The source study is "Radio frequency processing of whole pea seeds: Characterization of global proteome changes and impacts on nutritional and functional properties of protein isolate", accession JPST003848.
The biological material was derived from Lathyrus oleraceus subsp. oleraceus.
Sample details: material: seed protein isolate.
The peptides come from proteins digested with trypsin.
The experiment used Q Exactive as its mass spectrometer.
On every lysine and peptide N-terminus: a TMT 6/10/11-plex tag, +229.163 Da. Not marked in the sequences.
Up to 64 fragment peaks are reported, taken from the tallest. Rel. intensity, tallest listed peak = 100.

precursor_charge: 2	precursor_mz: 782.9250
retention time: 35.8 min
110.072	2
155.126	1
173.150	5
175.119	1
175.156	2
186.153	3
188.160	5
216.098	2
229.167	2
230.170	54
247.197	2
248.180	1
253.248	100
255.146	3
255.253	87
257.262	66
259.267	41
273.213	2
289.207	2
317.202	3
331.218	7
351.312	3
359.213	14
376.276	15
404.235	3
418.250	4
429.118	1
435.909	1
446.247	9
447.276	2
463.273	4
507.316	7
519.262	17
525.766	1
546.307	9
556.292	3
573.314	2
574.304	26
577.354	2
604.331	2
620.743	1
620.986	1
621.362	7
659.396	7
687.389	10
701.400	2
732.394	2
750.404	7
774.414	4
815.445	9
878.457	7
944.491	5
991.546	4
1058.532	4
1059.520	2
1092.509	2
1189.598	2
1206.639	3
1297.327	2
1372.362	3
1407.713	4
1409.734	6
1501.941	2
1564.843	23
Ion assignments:
376.276: y(1)
507.316: y(2)
621.362: y(3)
750.404: y(4)
878.457: y(5)
991.546: y(6)
1206.639: y(8)
359.213: b(1)
446.247: b(2)
574.304: b(3)
687.389: b(4)
815.445: b(5)
944.491: b(6)
1058.532: b(7)
604.331: y(3)-NH3
732.394: y(4)-H2O
1189.598: y(8)-NH3
556.292: b(3)-H2O
331.218: a(1)
418.250: a(2)
546.307: a(3)
659.396: a(4)
774.414: precursor-NH3++
1564.843: precursor
230.170: whole tag
Peptide call: ESQIQENMK
P(correct): 0.99
Modifications: only the fixed ones | Chemical formula: C60[13C]8H115N15[15N]2O22S | Theoretical neutral mass: 1563.8332 Da | Error: +1.4 ppm | Intensity explained: 38% | Source protein: Probable voltage-gated potassium channel subunit beta (KIW84_061311, A0A9D4W4P0) | Protein positions: 289-297 | Neutral mass: 1563.835 Da